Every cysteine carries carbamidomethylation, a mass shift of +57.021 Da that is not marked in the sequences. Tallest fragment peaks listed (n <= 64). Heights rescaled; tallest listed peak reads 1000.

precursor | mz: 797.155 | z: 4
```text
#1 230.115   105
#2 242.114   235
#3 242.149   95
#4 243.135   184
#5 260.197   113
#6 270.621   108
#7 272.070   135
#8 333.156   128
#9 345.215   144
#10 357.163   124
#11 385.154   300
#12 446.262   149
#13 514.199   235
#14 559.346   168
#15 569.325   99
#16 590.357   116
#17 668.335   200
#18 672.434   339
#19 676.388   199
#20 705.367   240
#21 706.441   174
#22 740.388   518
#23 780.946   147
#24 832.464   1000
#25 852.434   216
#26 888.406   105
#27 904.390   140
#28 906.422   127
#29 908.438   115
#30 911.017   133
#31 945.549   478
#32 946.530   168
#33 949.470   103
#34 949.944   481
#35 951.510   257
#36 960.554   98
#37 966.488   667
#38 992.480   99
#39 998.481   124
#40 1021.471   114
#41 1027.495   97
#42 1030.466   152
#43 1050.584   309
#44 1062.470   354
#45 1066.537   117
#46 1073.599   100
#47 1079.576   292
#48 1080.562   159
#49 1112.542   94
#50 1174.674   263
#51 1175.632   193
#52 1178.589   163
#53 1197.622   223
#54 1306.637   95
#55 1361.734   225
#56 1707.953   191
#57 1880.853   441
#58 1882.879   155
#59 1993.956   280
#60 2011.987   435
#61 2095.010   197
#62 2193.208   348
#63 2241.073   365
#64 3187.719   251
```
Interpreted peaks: 260.197 -> y2 +LK | 446.262 -> y4 +EG | 559.346 -> y5 +L | 672.434 -> y6 +I | 832.464 -> y7 +C | 945.549 -> y8 +L | 1073.599 -> y9 +Q | 904.390 -> b8 | 1062.470 -> b10 +TG | 906.422 -> b17(2+) | 949.944 -> b18(2+) +S | 2011.987 -> b19 +I | 2241.073 -> b21 +TQ | 1880.853 -> b18-H2O | 1993.956 -> b19-H2O | 2095.010 -> b20-H2O | 1112.542 -> b21-NH3(2+)
Candidate sequences:
#1 KATTEEEDTGLGSLHQNSITQLCILEGLK: 90%
Calculated mass: 3184.5922 Da
Share of listed intensity explained: 37%
Bonds covered: 12 of 28
Source protein: Actin-related protein 2/3 complex subunit (zgc:86896, A9JRP8)
Location: 307-335
Neutral mass: 3184.591 Da
Order not shown by the fragments: K1-D8, T9-G10, L11-N17, E26-G27, L28-K29

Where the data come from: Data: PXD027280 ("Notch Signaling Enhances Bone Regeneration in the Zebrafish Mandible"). The sample was taken from Danio rerio. Recorded for this sample: material: regenerating mandible tissue. Digestion of the proteins employed trypsin. These spectra were measured on Q Exactive HF. Fragments with a clear isotope pattern were recalculated as singly charged ions.